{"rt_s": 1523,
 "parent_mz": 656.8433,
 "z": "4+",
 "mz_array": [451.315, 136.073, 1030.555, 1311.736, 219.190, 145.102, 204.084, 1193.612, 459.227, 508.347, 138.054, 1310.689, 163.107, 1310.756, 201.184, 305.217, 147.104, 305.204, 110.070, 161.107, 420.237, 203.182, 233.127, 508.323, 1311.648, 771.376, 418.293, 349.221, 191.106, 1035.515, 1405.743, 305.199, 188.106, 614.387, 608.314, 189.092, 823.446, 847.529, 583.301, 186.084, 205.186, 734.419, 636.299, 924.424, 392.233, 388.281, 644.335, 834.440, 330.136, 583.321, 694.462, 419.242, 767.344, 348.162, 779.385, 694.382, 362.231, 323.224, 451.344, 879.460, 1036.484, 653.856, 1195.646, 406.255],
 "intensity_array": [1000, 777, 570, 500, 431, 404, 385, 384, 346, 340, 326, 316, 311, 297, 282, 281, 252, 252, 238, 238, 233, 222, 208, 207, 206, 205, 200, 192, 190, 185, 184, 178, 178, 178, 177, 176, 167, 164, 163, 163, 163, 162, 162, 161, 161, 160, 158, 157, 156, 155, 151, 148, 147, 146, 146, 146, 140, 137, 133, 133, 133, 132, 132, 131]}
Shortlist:
* [iTRAQ8plex]-TSATHDLYIVPYSEEYK[iTRAQ8plex] (almost certain)
Modifications: an iTRAQ 8-plex tag on the N-terminus and an iTRAQ 8-plex tag on K17; Elemental formula: C106[13C]14H182N26[15N]2O37; Monoisotopic mass: 2623.3631 Da; Precursor mass error: -7.2 ppm; Bond coverage: 8 of 16; Observed mass: 2623.344 Da; Residues the ladder does not order: S2-D6, P11-E15
Marked peaks: y1 +K[iTRAQ8plex] = 451.315 | y2 +Y = 614.387 | b1 +[iTRAQ8plex]-T = 406.255 | b6²⁺ = 459.227 | b7 +L = 1030.555 | b8 +Y = 1193.612 | b9²⁺ +I = 653.856 | b10 +V = 1405.743 | b10-H2O²⁺ = 694.382 | immonium H = 110.070

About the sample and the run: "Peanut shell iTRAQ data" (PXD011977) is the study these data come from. Sample origin: Arachis hypogaea. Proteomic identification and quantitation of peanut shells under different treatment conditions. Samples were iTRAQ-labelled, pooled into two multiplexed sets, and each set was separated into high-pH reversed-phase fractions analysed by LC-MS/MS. Experimental condition: run type: fraction series; material: shell; extract: high-pH reversed-phase peptide fraction; itraq channels: mixed treatment conditions. Cleavage enzyme: trypsin. Source instrument: TripleTOF 5600.